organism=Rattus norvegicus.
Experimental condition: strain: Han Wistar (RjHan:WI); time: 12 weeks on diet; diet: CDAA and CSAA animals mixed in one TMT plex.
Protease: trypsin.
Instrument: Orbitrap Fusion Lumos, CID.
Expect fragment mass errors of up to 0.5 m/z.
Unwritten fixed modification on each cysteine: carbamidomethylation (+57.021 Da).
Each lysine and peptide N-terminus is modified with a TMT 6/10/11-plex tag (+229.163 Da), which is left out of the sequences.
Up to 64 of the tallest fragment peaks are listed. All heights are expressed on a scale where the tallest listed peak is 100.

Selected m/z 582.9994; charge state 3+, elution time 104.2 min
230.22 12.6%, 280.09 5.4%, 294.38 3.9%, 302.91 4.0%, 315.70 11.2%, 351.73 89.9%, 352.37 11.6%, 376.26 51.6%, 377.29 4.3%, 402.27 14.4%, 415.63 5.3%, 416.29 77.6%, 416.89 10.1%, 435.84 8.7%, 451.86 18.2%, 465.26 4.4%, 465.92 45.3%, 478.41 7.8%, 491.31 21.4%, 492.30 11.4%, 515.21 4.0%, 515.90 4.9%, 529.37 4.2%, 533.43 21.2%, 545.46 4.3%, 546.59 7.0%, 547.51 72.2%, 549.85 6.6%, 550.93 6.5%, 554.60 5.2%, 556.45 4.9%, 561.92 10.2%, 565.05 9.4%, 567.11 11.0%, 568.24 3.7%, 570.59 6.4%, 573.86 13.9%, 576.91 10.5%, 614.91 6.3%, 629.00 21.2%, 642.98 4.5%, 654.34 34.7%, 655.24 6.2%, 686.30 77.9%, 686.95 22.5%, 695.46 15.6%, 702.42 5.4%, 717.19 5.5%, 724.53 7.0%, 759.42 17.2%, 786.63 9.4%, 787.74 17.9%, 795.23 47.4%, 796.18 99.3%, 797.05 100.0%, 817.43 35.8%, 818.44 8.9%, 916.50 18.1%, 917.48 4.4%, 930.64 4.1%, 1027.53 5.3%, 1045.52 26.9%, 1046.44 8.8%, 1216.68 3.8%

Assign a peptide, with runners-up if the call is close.
KDEVYYDK
Confidence in the match: near certain

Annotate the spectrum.
| m/z | ion |
|---|---|
| 376.26 | y1 |
| 491.31 | y2 |
| 654.34 | y3 |
| 817.43 | y4 |
| 916.50 | y5 |
| 1045.52 | y6 |
| 294.38 | b1^2+ |
| 702.42 | b2 |
| 351.73 | b2^2+ |
| 416.29 | b3^2+ |
| 930.64 | b4 |
| 465.92 | b4^2+ |
| 547.51 | b5^2+ |
| 629.00 | b6^2+ |
| 686.30 | b7^2+ |
| 1027.53 | y6-18 |
| 377.29 | y1 13C |
| 655.24 | y3 13C |
| 818.44 | y4 13C |
| 917.48 | y5 13C |
| 1046.44 | y6 13C |

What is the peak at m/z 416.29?
The identity of the m/z 416.29 peak is b3^2+: the first 3 residues (KDE), charge 2+.

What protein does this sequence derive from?
11-beta-hydroxysteroid dehydrogenase 1 (Hsd11b1, P16232), residues 249 to 256 (not unique: other genes encoding it, 1).

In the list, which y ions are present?
y1, y2, y3, y4, y5 and y6.